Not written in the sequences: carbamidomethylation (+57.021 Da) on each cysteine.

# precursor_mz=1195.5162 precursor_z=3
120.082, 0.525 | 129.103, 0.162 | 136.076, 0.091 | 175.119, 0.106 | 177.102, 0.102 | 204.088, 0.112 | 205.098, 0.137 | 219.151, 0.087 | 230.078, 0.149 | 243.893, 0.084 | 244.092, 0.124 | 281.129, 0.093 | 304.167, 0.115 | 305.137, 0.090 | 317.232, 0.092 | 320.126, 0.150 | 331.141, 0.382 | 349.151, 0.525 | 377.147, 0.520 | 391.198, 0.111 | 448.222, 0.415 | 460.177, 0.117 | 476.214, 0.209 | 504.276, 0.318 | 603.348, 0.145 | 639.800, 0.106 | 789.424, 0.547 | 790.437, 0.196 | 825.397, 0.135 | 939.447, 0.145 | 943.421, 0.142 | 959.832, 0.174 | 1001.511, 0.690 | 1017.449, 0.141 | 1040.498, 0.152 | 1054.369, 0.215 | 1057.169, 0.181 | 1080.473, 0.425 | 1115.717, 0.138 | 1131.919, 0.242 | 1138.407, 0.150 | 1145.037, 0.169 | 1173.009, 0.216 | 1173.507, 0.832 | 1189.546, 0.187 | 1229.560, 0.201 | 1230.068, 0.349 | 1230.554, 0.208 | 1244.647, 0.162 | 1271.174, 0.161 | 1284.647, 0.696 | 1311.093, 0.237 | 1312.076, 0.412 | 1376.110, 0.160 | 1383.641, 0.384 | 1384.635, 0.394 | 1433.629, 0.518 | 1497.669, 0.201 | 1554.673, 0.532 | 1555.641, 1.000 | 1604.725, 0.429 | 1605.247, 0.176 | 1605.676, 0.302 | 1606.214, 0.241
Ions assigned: 1173.507 is y20++ isotope; 1284.647 is y11; 1001.511 is y8; 789.424 is y6; 1554.673 is y26++; 120.082 is F immonium; 349.151 is a4; 377.147 is b4; 448.222 is a5; 1230.068 is y21++ isotope; 504.276 is y4; 1311.093 is y22++; 1173.009 is y20++; 476.214 is b5; 1229.560 is y21++; 320.126 is int. DGF; 230.078 is b3; 603.348 is y5; 304.167 is y2; 391.198 is y3; 175.119 is y1; 136.076 is Y immonium
Candidates, best first:
* GDGFVDQDEYIADMFSHEENGPEPDWVLSER with an M+1 precursor, leaning
* GDGFVDQDEYIADMFSHEEN(deam)GPEPDWVLSER, doubtful
Species: Homo sapiens

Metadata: Origin (species): Homo sapiens. Method used for fragmentation: HCD.